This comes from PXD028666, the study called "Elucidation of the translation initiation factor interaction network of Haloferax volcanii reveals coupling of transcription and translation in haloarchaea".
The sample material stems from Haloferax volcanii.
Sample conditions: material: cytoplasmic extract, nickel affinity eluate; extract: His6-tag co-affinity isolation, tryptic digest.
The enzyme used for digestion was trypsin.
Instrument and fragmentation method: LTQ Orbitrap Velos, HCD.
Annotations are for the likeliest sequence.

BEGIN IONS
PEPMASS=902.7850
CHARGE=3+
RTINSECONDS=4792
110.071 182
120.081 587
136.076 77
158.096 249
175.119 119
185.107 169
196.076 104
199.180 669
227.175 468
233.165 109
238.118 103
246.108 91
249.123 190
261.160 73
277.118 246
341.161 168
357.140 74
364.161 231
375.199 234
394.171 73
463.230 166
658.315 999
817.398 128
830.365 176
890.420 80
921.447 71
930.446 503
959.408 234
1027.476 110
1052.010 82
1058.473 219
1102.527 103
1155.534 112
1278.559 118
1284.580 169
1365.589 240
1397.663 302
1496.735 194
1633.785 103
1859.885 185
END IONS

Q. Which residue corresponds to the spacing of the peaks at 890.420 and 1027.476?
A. The gap equals 137.056 and corresponds to histidine (H), which has a residue mass of 137.059.

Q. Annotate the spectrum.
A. 890.420 y7 | 1027.476 y8 +H | 1155.534 y9 +Q | 1284.580 y10 +E | 1397.663 y11 +I | 1496.735 y12 +V | 1633.785 y13 +H | 817.398 y13++ | 1859.885 y15 +PE | 930.446 y15++ | 1052.010 y18++ +GSV | 1102.527 y19++ +T | 227.175 b2 +LL | 921.447 y15-H2O++ | 199.180 a2 | 233.165 internal-LF-CO | 246.108 internal-TGS | 249.123 internal-FE-CO | 261.160 internal-LF | 277.118 internal-FE | 364.161 internal-PEH | 463.230 internal-VPEH | 110.071 H immonium | 120.081 F immonium

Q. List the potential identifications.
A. LLFETGSVPEHVIEQHREEAEEK, probability 0.99

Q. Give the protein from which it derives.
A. Elongation factor 1-alpha (tuf, A0A6C0USX6), residues 26 to 48 (other genes whose proteins hold it: 1).

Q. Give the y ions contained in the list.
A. y7, y8, y9, y10, y11, y12, y13, y15, y18 and y19.

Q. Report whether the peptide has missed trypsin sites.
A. The number of missed sites is 1: after R17.

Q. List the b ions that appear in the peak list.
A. b2.